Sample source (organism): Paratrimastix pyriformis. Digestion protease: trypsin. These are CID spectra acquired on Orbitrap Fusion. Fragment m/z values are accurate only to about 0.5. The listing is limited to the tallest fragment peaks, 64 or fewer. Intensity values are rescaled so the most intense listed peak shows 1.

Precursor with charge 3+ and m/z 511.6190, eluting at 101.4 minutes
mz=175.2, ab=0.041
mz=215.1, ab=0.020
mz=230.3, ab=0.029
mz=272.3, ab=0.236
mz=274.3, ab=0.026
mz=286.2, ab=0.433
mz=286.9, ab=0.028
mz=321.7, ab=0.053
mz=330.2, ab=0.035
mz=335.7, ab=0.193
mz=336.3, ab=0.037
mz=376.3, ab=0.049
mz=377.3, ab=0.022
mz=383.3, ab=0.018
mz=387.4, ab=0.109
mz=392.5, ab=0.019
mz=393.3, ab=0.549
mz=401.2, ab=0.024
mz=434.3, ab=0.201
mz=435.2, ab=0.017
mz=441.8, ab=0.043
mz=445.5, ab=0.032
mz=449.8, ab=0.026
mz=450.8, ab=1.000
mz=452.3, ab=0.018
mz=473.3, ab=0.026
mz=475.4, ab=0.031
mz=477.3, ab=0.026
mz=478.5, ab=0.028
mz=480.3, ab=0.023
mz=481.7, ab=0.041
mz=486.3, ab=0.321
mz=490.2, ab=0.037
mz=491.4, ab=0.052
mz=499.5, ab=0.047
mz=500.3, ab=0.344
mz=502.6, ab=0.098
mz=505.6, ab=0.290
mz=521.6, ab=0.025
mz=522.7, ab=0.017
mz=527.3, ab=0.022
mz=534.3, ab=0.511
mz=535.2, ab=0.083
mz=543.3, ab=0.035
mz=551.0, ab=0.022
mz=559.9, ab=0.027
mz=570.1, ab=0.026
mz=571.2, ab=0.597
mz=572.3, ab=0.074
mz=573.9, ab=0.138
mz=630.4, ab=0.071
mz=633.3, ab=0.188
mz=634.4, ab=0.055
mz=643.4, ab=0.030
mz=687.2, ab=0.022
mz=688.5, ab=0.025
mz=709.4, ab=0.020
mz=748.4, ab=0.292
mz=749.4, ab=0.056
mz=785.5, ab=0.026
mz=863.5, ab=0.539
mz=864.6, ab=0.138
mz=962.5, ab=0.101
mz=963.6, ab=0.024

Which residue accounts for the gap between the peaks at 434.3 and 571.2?
It works out to 136.9, which fits histidine (H) (residue mass 137.1).

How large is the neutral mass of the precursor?
With 1.00728 as the proton mass, (m/z − 1.00728) × 3 = 1531.835 Da.

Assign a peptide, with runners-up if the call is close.
1. [+229.1629]-FGHVDDVFIVR 99%

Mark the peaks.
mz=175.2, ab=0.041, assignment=y1
mz=215.1, ab=0.020, assignment=none
mz=230.3, ab=0.029, assignment=none
mz=272.3, ab=0.236, assignment=none
mz=274.3, ab=0.026, assignment=y2
mz=286.2, ab=0.433, assignment=b3++
mz=286.9, ab=0.028, assignment=none
mz=321.7, ab=0.053, assignment=none
mz=330.2, ab=0.035, assignment=none
mz=335.7, ab=0.193, assignment=b4++
mz=336.3, ab=0.037, assignment=none
mz=376.3, ab=0.049, assignment=none
mz=377.3, ab=0.022, assignment=none
mz=383.3, ab=0.018, assignment=none
mz=387.4, ab=0.109, assignment=y3
mz=392.5, ab=0.019, assignment=none
mz=393.3, ab=0.549, assignment=b5++
mz=401.2, ab=0.024, assignment=none
mz=434.3, ab=0.201, assignment=b2
mz=435.2, ab=0.017, assignment=b2 iso1
mz=441.8, ab=0.043, assignment=none
mz=445.5, ab=0.032, assignment=none
mz=449.8, ab=0.026, assignment=none
mz=450.8, ab=1.000, assignment=b6++
mz=452.3, ab=0.018, assignment=none
mz=473.3, ab=0.026, assignment=none
mz=475.4, ab=0.031, assignment=none
mz=477.3, ab=0.026, assignment=none
mz=478.5, ab=0.028, assignment=none
mz=480.3, ab=0.023, assignment=none
mz=481.7, ab=0.041, assignment=y8++
mz=486.3, ab=0.321, assignment=none
mz=490.2, ab=0.037, assignment=none
mz=491.4, ab=0.052, assignment=none
mz=499.5, ab=0.047, assignment=none
mz=500.3, ab=0.344, assignment=b7++
mz=502.6, ab=0.098, assignment=none
mz=505.6, ab=0.290, assignment=precursor-H2O+++
mz=521.6, ab=0.025, assignment=none
mz=522.7, ab=0.017, assignment=none
mz=527.3, ab=0.022, assignment=none
mz=534.3, ab=0.511, assignment=y4
mz=535.2, ab=0.083, assignment=y4 iso1
mz=543.3, ab=0.035, assignment=a3
mz=551.0, ab=0.022, assignment=none
mz=559.9, ab=0.027, assignment=none
mz=570.1, ab=0.026, assignment=none
mz=571.2, ab=0.597, assignment=b3
mz=572.3, ab=0.074, assignment=b3 iso1
mz=573.9, ab=0.138, assignment=b8++
mz=630.4, ab=0.071, assignment=b9++
mz=633.3, ab=0.188, assignment=y5
mz=634.4, ab=0.055, assignment=y5 iso1
mz=643.4, ab=0.030, assignment=none
mz=687.2, ab=0.022, assignment=none
mz=688.5, ab=0.025, assignment=none
mz=709.4, ab=0.020, assignment=none
mz=748.4, ab=0.292, assignment=y6
mz=749.4, ab=0.056, assignment=y6 iso1
mz=785.5, ab=0.026, assignment=b5
mz=863.5, ab=0.539, assignment=y7
mz=864.6, ab=0.138, assignment=y7 iso1
mz=962.5, ab=0.101, assignment=y8
mz=963.6, ab=0.024, assignment=y8 iso1

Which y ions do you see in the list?
y1, y2, y3, y4, y5, y6, y7 and y8.

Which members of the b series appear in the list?
b2, b3, b4, b5, b6, b7, b8 and b9.

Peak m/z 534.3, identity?
The ion at m/z 534.3 is y4, corresponding to the last 4 residues (FIVR), charge 1+.

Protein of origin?
RRM domain-containing protein (PAPYR_6800, A0ABQ8UEJ0), residues 459 to 469.